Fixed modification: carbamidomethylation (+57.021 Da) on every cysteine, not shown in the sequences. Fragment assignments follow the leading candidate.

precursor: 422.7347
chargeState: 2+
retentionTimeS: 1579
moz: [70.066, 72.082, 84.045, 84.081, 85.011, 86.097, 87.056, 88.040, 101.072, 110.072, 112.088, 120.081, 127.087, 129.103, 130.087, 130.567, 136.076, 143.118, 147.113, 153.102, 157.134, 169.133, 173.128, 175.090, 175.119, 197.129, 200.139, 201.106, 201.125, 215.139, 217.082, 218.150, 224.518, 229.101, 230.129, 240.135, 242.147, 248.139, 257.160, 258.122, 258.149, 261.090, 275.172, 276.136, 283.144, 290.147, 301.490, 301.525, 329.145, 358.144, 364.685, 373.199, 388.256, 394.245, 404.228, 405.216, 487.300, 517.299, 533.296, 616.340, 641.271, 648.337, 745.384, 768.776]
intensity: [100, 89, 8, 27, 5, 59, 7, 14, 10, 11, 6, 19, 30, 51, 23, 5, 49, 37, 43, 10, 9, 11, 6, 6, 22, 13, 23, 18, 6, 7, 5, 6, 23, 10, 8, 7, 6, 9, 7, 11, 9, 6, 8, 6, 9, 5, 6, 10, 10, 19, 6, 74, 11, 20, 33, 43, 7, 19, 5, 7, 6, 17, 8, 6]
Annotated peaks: 70.066 (immonium P), 72.082 (immonium V), 373.199 (y6(2+)), 86.097 (immonium L/I), 129.103 (y1-18), 147.113 (y1), 84.081 (immonium K-17), 130.087 (y1-17), 517.299 (y4), 358.144 (int PME), 201.106 (int PM-28), 648.337 (y5), 197.129 (b2), 388.256 (y3), 169.133 (a2), 229.101 (int PM), 101.072 (immonium Q), 258.149 (y2-17), 745.384 (y6), 275.172 (y2), 84.045 (immonium E-18), 257.160 (y2-18), 261.090 (int ME), 364.685 (y6-17(2+))
Best candidate: VPMEIQK
Estimated confidence: 99%
PTMs: none
Formula: C37H65N9O11S
Precursor error: +2.9 ppm
Cleavages seen: 6 of 6
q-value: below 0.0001
Protein's organism: Streptomyces peucetius

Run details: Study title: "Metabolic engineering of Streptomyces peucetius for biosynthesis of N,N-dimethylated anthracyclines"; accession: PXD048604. The sample analysed here came from Streptomyces peucetius subsp. caesius. Digestion was done with trypsin. Fragment spectra were generated by HCD and measured on Q Exactive HF.